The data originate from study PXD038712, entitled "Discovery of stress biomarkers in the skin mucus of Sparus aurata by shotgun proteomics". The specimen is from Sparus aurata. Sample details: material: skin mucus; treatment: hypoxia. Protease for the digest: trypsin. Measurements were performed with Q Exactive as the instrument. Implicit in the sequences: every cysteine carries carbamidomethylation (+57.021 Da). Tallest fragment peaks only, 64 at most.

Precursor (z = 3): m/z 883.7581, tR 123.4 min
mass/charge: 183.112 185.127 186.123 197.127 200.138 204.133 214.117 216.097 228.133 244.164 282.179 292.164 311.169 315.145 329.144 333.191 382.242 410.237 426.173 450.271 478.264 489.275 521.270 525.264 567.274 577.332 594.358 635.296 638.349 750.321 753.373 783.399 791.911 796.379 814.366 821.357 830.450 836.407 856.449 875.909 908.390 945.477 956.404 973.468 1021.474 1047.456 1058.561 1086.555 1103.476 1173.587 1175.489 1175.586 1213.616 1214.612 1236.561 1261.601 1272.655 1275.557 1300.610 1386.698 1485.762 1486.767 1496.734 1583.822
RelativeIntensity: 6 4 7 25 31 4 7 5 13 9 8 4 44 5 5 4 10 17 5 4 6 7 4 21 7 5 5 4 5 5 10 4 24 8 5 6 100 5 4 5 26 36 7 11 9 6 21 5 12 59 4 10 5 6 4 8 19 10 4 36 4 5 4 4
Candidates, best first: {"NIADDYIHVSATLNTISADDSTANK": "90%"}
Modified residues: none
Theoretical neutral mass: 2648.2566 Da
Precursor error: -1.5 ppm
Share of listed intensity explained: 13%
Backbone bonds with an ion: 8 of 24
Source protein: Sorting nexin (SNX5, A0A671YVH5)
Protein positions: 234-258
Residues the ladder does not order: N1-I2, A3-T12, N14-T15, D20-K25
Assigned peaks:
200.138  a2+
228.133  b2+
635.296  y6+
750.321  y7+
821.357  y8+
908.390  y9+
1021.474  y10+
1236.561  y12+
1300.610  b12+